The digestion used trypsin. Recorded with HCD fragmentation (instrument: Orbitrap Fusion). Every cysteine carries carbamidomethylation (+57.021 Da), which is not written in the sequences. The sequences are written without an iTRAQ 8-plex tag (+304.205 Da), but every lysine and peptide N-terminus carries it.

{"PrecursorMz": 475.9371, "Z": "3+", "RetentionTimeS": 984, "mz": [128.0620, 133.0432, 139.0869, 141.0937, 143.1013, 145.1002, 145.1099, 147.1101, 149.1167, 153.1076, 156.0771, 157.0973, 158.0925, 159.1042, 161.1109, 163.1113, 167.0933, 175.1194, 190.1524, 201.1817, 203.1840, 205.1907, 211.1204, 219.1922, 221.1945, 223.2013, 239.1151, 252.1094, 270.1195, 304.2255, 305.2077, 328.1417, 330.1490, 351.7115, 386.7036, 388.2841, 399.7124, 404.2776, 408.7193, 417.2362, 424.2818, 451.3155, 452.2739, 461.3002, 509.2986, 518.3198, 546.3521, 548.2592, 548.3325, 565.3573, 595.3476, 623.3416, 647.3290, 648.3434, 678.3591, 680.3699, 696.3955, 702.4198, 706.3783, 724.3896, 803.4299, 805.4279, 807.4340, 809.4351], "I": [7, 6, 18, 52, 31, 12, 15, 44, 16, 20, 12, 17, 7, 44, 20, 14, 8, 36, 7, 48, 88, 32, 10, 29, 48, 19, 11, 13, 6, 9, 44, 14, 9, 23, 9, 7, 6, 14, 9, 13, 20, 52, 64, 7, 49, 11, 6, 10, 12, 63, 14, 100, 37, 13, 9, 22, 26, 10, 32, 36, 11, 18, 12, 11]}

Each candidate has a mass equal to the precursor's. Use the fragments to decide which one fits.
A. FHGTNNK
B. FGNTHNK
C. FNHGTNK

Answer: B (FGNTHNK).

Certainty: very high
Peak annotations: 623.3416 [b3], 452.2739 [b1], 565.3573 [y2], 451.3155 [y1], 509.2986 [b2], 724.3896 [b4], 706.3783 [b4-H2O], 696.3955 [a4], 351.7115 [y3²⁺], 424.2818 [a1], 595.3476 [a3], 548.3325 [y2-NH3], 702.4198 [y3]